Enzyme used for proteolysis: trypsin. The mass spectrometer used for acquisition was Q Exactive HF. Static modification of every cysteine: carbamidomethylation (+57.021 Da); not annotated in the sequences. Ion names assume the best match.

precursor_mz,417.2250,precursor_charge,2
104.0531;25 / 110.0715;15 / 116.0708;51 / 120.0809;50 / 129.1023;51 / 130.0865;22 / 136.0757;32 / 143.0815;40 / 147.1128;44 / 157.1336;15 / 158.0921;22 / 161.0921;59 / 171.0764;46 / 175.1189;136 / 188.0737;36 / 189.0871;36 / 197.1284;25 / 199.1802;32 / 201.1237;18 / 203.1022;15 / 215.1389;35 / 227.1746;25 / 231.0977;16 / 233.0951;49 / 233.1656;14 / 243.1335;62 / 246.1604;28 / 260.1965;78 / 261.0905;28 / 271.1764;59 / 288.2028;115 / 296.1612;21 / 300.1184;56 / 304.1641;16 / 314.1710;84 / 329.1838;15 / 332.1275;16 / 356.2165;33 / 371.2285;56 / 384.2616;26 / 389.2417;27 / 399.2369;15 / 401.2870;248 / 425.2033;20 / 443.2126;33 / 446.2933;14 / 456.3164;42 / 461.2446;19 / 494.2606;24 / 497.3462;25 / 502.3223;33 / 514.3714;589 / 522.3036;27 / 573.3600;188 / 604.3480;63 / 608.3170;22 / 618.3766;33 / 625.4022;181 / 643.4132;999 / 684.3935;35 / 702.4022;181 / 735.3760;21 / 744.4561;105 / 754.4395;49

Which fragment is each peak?
mz,ion
104.0531,imm. M
129.1023,y1-H2O
130.0865,y1-NH3
147.1128,y1
233.0951,a2
260.1965,y2
261.0905,b2
332.1275,b3
371.2285,y3-H2O
389.2417,y3
502.3223,y4
573.3600,y5
684.3935,y6-H2O
702.4022,y6

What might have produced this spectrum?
{"MEALELK": "99%"}

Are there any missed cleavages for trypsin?
No, none.

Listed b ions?
b2 and b3.